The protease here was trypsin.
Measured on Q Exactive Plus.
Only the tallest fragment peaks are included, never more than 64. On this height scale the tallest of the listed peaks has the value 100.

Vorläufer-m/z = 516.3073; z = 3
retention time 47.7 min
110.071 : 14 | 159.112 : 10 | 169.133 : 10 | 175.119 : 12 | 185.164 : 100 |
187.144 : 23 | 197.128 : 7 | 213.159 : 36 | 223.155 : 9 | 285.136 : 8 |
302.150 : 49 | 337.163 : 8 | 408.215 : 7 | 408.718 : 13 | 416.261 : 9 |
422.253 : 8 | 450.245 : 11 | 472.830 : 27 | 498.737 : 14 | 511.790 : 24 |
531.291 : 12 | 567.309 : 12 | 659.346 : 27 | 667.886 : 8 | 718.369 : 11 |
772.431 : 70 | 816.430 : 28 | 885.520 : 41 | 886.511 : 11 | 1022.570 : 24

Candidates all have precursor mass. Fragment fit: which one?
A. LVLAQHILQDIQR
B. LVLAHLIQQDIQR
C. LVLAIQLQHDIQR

A, LVLAQHILQDIQR. b and y ions matched to peaks: 10 for A, 6 for B and 5 for C.

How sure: 0.99
Identified fragments:
110.071: immonium H
175.119: y1
185.164: a2
213.159: b2
337.163: int(AQH)
416.261: y3
450.245: int(LAQH)
511.790: y8 2+
531.291: y4
567.309: y9-NH3 2+
659.346: y5
667.886: y11 2+
772.431: y6
885.520: y7
1022.570: y8